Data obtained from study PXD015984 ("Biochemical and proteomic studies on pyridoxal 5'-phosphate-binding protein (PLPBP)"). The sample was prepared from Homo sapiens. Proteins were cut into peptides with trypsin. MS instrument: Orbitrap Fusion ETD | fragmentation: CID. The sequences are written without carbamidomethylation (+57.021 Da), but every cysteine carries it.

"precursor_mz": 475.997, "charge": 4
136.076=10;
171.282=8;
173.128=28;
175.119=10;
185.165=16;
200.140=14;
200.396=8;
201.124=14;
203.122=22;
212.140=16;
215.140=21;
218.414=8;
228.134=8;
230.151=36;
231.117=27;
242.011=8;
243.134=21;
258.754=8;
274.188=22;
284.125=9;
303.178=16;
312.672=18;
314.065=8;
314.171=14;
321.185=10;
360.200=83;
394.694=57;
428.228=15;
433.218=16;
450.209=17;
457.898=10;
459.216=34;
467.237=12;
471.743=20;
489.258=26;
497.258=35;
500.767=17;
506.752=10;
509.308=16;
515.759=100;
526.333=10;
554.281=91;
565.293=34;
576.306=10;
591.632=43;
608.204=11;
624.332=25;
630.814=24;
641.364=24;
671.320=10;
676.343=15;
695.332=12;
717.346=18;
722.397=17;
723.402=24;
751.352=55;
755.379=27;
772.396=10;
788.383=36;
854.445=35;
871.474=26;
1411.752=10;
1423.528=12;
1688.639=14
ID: KTKPADMVIEAYGHGQR
P(correct): 0.99
Close rivals: none
PTMs: none; Formula: C82H133N25O25S; Calculated monoisotopic mass: 1899.9625 Da; Taxon: Homo sapiens; Measured neutral mass: 1899.959 Da; Specificity: one end was not made by the enzyme; Order taken from the database: K3-A5
Peaks accounted for:
136.076	Y immonium
175.119	y1
203.122	internal-MV-CO
212.140	b2-H2O
215.140	internal-IE-CO
230.151	b2
231.117	internal-MV
243.134	internal-IE
284.125	internal-PAD
303.178	y2
312.672	b6-NH3^2
314.171	internal-IEA
321.185	b6^2
360.200	y3
394.694	y7^2
450.209	y8-H2O^2
459.216	y8^2
471.743	precursor-NH3^4
497.258	y4
506.752	y9-H2O^2
509.308	b5-NH3
515.759	y9^2
526.333	b5
554.281	y5
565.293	y10^2
591.632	y16^3
624.332	b6-NH3
630.814	y11^2
641.364	b6
717.346	y6
755.379	b7-NH3
788.383	y7
854.445	b8-NH3
871.474	b8